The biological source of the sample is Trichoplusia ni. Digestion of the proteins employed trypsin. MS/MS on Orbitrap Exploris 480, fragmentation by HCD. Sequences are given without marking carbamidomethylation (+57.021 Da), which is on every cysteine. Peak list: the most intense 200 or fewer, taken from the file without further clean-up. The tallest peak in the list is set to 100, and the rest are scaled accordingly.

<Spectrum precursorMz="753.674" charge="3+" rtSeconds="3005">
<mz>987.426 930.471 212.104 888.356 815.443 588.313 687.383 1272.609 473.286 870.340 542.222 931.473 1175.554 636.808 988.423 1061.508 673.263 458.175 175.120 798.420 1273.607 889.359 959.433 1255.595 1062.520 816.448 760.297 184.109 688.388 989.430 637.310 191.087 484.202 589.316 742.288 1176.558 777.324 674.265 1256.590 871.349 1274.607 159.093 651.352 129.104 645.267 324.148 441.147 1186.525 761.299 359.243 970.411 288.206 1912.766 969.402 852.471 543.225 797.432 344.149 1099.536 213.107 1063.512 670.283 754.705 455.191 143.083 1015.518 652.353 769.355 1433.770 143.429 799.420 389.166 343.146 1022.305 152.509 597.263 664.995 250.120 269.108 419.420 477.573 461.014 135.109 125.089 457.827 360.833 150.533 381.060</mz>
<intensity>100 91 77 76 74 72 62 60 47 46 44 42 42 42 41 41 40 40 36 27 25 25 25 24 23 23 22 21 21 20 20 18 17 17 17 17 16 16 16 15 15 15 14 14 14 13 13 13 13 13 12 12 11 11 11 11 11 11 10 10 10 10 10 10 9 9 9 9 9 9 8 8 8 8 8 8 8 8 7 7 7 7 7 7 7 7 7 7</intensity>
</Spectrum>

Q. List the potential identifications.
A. SMWHMSQVPNMDQVDNAIR
Chance of being right: 99%

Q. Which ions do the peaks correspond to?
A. 159.093 [immonium W]; 175.120 [y_1]; 184.109 [int. PN-28]; 191.087 [a_2]; 212.104 [int. PN]; 213.107 [int. PN 13C]; 269.108 [int. HM]; 288.206 [y_2]; 324.148 [int. WH]; 343.146 [int. PNM]; 359.243 [y_3]; 455.191 [int. MWH]; 458.175 [int. PNMD]; 473.286 [y_4]; 484.202 [int. HMSQ]; 542.222 [b_4]; 543.225 [b_4 13C]; 588.313 [y_5]; 589.316 [y_5 13C]; 636.808 [y_11^2+]; 637.310 [y_11^2+ 13C]; 645.267 [a_5]; 673.263 [b_5]; 674.265 [b_5 13C]; 687.383 [y_6]; 688.388 [y_6 13C]; 742.288 [b_6-18]; 760.297 [b_6]; 761.299 [b_6 13C]; 797.432 [y_7-18]; 798.420 [y_7-17]; 799.420 [y_7-17 13C]; 815.443 [y_7]; 816.448 [y_7 13C]; 870.340 [b_7-18]; 871.349 [b_7-18 13C]; 888.356 [b_7]; 889.359 [b_7 13C]; 930.471 [y_8]; 931.473 [y_8 13C]; 959.433 [a_8]; 987.426 [b_8]; 988.423 [b_8 13C]; 989.430 [b_8 13C2]; 1061.508 [y_9]; 1062.520 [y_9 13C]; 1175.554 [y_10]; 1176.558 [y_10 13C]; 1272.609 [y_11]; 1273.607 [y_11 13C]; 1274.607 [y_11 13C2]

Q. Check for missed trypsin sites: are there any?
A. None present.

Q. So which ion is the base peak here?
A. m/z 987.426 is b_8: the first 8 residues (SMWHMSQV), charge 1+.